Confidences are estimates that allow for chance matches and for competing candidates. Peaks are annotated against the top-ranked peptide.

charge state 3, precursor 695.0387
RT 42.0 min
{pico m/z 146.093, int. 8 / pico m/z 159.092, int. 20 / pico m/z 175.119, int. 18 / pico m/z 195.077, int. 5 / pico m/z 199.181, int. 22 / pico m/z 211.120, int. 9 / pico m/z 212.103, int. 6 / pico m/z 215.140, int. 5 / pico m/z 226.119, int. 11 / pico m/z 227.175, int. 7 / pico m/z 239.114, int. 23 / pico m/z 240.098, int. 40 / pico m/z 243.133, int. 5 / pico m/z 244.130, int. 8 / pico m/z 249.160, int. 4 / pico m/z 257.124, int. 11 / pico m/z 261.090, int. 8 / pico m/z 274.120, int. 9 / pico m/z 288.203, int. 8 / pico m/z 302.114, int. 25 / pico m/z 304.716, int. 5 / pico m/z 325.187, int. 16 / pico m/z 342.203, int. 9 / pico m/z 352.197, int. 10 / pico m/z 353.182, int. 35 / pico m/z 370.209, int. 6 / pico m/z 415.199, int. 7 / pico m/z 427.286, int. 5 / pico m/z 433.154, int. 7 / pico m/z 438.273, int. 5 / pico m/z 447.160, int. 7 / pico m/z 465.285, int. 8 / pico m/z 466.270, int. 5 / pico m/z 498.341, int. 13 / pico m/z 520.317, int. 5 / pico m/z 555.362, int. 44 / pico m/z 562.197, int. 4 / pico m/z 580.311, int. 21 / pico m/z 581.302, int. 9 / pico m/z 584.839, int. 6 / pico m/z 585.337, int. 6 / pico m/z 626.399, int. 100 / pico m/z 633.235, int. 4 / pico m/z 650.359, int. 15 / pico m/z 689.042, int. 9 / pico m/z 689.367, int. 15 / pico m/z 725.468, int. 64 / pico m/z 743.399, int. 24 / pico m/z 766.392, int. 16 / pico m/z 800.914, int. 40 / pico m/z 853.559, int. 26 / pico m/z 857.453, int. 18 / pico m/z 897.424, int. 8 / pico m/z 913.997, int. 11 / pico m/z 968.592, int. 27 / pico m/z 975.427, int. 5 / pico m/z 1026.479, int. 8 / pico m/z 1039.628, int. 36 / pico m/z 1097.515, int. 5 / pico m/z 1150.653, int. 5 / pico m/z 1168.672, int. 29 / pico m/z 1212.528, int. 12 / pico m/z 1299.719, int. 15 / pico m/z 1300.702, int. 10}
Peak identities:
- 159.092: imm(W)
- 175.119: y1
- 199.181: int LI-28
- 226.119: int AGP
- 227.175: int LI
- 239.114: b2-18
- 240.098: b2-17
- 244.130: int DK
- 257.124: b2
- 261.090: int ME
- 274.120: int DW-28
- 288.203: y2
- 302.114: int DW
- 325.187: int VAGP
- 342.203: int LID
- 352.197: b3-18
- 353.182: b3-17
- 370.209: b3
- 415.199: int IDW
- 427.286: y8(2+)
- 433.154: int DWM
- 465.285: b4-18
- 466.270: b4-17
- 498.341: y4
- 520.317: y10(2+)
- 555.362: y5
- 562.197: int DWME
- 580.311: b5-18
- 584.839: y11(2+)
- 585.337: y11(2+) iso1
- 626.399: y6
- 650.359: y12(2+)
- 689.042: parent-18(3+)
- 689.367: parent-17(3+)
- 725.468: y7
- 743.399: y13(2+)
- 766.392: b6-18
- 800.914: y14(2+)
- 853.559: y8
- 857.453: y15(2+)
- 897.424: b7-18
- 913.997: y16(2+)
- 968.592: y9
- 1026.479: b8-18
- 1039.628: y10
- 1097.515: b9-18
- 1150.653: y11-18
- 1168.672: y11
- 1212.528: b10-18
- 1299.719: y12
Top candidate: QQLIDWMEADKVAGPLLR (confidence 99%)
Theoretical neutral mass: 2082.0932 Da; Mass error: +0.5 ppm; Explained intensity: 91%; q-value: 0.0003; Measured neutral mass: 2082.094 Da

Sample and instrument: Digestion was done with trypsin. MS instrument: Q Exactive | fragmentation: HCD.